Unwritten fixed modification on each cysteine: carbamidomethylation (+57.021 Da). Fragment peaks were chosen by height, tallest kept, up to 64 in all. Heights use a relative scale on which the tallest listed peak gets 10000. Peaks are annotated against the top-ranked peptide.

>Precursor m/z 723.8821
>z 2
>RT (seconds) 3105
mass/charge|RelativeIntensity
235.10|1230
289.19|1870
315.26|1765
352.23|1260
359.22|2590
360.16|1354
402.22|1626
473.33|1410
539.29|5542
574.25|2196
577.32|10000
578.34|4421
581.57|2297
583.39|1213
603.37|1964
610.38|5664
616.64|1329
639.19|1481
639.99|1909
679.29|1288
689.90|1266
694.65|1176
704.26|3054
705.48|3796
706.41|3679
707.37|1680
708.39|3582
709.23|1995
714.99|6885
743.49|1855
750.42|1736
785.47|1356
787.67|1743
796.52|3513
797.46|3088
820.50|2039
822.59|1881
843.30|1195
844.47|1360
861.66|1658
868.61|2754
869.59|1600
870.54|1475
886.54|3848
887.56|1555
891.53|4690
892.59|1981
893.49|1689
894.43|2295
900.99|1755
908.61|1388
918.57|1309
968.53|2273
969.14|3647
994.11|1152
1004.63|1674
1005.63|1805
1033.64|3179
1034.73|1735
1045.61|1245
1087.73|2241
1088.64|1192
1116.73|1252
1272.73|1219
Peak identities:
y4	402.22
y5	539.29
y6	610.38
parent-18^2+	714.99
b7-17	820.50
y8	886.54
y8 isotope	887.56
b8	908.61
y9	1033.64
y9 isotope	1034.73
b9	1045.61
b10	1116.73
b12	1272.73
Peptide matches:
  GNLEFYLAHAGVR | 0.99
Mods: none
Chemical formula: C66H99N19O18
Precursor error: +5.6 ppm
Bonds covered: 7 of 12
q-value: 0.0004
Neutral mass: 1445.750 Da

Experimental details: Source species: Cutibacterium granulosum DSM 20700. Cleavage enzyme: trypsin. Mass spectrometer: Orbitrap Fusion Lumos. Fragmentation method: CID. Fragment m/z values are accurate only to about 0.5.